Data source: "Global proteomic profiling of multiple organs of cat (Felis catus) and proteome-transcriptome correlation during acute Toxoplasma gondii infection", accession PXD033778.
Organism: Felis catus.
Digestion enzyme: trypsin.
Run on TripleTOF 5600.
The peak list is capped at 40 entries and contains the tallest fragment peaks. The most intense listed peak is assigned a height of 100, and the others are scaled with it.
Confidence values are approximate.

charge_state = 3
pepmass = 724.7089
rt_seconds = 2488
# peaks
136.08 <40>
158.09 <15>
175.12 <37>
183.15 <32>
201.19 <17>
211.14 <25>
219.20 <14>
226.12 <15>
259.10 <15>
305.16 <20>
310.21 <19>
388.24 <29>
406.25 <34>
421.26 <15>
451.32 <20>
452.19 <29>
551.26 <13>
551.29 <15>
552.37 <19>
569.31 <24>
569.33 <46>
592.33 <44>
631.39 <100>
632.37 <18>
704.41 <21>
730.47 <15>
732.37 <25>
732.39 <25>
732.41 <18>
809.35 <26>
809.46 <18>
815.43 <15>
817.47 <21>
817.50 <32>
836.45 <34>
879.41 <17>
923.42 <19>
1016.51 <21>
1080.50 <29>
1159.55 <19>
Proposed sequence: (+304.21)-TYYM(+15.99)SGGFQSVPIVFR
Est. probability: 99%
Not ruled out: nothing close
Molecular formula: C94[13C]7H150N23[15N]O27S | Theoretical neutral mass: 2171.1028 Da | Intensity explained: 52% | Backbone bonds with an ion: 10 of 15 | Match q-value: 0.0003 | Species: Felis catus
Ion assignments: 175.12 = y1, 421.26 = y3, 631.39 = y5, 730.47 = y6, 817.50 = y7, 406.25 = b1, 569.33 = b2, 732.39 = b3, 879.41 = b4, 1080.50 = b7, 158.09 = y1-17, 305.16 = y2-17, 704.41 = a3, 183.15 = internal PI-28, 211.14 = internal PI, 310.21 = internal VPI, 136.08 = immonium Y